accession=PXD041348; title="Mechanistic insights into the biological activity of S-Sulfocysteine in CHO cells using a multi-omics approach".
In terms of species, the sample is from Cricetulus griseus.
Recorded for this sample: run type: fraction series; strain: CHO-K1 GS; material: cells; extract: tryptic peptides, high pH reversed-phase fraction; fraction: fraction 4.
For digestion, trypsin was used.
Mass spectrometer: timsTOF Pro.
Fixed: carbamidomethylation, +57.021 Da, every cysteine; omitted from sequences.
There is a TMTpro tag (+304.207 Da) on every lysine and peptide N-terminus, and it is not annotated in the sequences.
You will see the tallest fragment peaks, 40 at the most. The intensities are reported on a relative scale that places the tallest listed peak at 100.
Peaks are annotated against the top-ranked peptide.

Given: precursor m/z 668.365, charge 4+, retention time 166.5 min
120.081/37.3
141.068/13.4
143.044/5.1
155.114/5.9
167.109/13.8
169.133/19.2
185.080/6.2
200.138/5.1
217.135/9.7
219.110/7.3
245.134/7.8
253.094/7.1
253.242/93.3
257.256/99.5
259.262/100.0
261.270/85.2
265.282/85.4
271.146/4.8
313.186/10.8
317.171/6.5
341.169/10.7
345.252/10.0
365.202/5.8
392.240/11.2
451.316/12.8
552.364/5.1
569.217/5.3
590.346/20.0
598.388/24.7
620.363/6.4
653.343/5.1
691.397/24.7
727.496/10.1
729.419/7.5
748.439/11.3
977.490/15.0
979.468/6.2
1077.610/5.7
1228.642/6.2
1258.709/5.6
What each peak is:
m/z 120.081: immonium F
m/z 392.240: b1
m/z 451.316: y1
m/z 590.346: b3
m/z 598.388: y2
m/z 691.397: b4
m/z 729.419: y3
m/z 977.490: b7
Proposed peptide: SPTTGNDLSPPVPFNLMFK, probability 90%
Modifications: only the fixed ones | Explained intensity: 18% | Bonds covered: 7 of 18 | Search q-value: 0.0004